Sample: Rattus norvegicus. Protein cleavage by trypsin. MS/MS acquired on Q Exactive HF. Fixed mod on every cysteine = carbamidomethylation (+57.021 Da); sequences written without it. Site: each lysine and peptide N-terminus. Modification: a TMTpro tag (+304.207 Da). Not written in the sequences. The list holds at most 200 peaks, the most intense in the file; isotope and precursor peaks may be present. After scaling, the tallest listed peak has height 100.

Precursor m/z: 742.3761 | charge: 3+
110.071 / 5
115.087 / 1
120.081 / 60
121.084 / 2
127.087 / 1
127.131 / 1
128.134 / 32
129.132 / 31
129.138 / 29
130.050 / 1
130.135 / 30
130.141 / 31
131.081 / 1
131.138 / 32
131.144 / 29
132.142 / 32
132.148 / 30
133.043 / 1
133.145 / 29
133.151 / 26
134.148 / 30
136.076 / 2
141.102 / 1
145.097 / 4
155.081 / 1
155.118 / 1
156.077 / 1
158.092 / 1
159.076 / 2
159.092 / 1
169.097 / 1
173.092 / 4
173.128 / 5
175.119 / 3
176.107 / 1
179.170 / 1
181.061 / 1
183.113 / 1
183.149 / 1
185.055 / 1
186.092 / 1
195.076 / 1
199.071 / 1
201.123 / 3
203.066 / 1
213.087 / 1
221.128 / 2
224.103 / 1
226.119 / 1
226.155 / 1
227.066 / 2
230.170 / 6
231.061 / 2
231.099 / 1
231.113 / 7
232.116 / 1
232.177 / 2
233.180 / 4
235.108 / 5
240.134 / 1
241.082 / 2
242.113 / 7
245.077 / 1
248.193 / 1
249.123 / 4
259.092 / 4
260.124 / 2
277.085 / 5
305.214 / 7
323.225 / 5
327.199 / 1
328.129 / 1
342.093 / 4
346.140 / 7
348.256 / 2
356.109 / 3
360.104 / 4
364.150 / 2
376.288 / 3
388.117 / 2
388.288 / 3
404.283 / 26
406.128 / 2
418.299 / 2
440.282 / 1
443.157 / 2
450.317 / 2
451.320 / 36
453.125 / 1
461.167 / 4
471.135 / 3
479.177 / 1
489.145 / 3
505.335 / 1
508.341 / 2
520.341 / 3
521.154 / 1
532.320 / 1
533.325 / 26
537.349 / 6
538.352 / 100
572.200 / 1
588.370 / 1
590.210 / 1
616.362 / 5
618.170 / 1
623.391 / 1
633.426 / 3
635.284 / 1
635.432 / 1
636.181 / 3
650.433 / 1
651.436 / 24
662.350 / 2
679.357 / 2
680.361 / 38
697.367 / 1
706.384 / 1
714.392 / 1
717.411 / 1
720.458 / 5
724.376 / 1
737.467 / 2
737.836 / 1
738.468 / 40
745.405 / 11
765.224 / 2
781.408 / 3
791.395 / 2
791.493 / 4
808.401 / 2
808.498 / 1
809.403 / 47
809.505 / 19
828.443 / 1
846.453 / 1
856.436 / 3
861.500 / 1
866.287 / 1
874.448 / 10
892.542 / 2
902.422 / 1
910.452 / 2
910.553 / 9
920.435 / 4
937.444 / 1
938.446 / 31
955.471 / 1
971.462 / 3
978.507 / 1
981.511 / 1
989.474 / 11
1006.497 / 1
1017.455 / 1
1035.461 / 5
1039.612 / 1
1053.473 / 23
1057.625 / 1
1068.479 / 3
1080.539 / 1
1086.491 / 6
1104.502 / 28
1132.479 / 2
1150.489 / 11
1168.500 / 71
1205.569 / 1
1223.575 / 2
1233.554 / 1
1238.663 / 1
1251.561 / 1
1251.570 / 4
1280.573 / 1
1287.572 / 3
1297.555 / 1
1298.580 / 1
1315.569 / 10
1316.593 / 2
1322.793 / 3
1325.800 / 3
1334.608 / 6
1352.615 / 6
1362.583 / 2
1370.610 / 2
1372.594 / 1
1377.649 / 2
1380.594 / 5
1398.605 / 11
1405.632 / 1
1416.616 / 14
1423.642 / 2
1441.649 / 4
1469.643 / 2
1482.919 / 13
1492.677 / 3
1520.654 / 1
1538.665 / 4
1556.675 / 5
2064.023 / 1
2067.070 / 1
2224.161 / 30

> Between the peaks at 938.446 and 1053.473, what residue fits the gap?
Subtraction gives 115.027, which matches the residue mass of aspartate (D) (115.027).

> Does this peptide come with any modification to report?
Yes, record oxidation on M3.

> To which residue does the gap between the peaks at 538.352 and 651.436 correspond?
The distance between the peaks is 113.084, which fits the residue mass of leucine or isoleucine (L/I), 113.084.

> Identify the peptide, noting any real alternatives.
VEM(ox)EEDDFTASLSK
Conf.: 0.99

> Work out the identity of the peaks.
538.35 → y2
1168.50 → b7
120.08 → Imm-F
809.40 → b4
738.47 → y4
680.36 → b3
451.32 → y1
128.13 → tag reporter
131.14 → tag reporter
132.14 → tag reporter
938.45 → b5
129.13 → tag reporter
130.14 → tag reporter
130.14 → tag reporter
134.15 → tag reporter
132.15 → tag reporter
129.14 → tag reporter
133.15 → tag reporter
131.14 → tag reporter
1104.50 → b7-CH4SO
133.15 → tag reporter
533.33 → b2
404.28 → b1
651.44 → y3
1053.47 → b6
809.51 → y5
1416.62 → b9
989.47 → b6-CH4SO
1398.61 → b9-H2O
1150.49 → b7-H2O
745.41 → b4-CH4SO
1315.57 → b8
874.45 → b5-CH4SO
910.55 → y6
242.11 → int TAS-H2O
305.21 → whole tag
231.11 → int FT-H2O
346.14 → int DFT-H2O
1352.62 → b9-CH4SO
720.46 → y4-H2O
277.09 → int EM(ox)
173.13 → int SL-CO
1035.46 → b6-H2O
616.36 → b3-CH4SO
1556.68 → b11-H2O
920.44 → b5-H2O
249.12 → int FT
360.10 → int EDD
259.09 → int EE
1251.57 → b8-CH4SO
145.10 → int TA-CO
342.09 → int EDD-H2O
173.09 → int TA
791.49 → y5-H2O
376.29 → a1
633.43 → y3-H2O
781.41 → a4
520.34 → y2-H2O
201.12 → int SL
1287.57 → a8
489.15 → int EEDD
260.12 → int TAS
231.06 → int DD
221.13 → int FT-CO
892.54 → y6-H2O
406.13 → int EM(ox)E
1469.64 → b10-H2O
364.15 → int DFT
241.08 → int EE-H2O
121.08 → Imm-F+i
910.45 → a5
791.40 → b4-H2O
388.12 → int EM(ox)E-H2O
159.08 → int AS
662.35 → b3-H2O
227.07 → int ED-H2O
479.18 → int DDFT
245.08 → int ED
505.34 → a2
155.08 → int TA-H2O
521.15 → int M(ox)EED
1297.56 → b8-H2O
203.07 → int DD-CO
1057.63 → y7
127.13 → tag reporter
902.42 → y13-H2O(2+)
183.11 → int SL-H2O
1039.61 → y7-H2O
131.08 → int AS-CO
231.10 → int EE-CO
232.12 → int FT-H2O+i

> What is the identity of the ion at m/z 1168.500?
At m/z 1168.500: b7, corresponding to the first 7 residues (VEMEEDD), charge 1+.

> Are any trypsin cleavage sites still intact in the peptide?
Zero missed sites.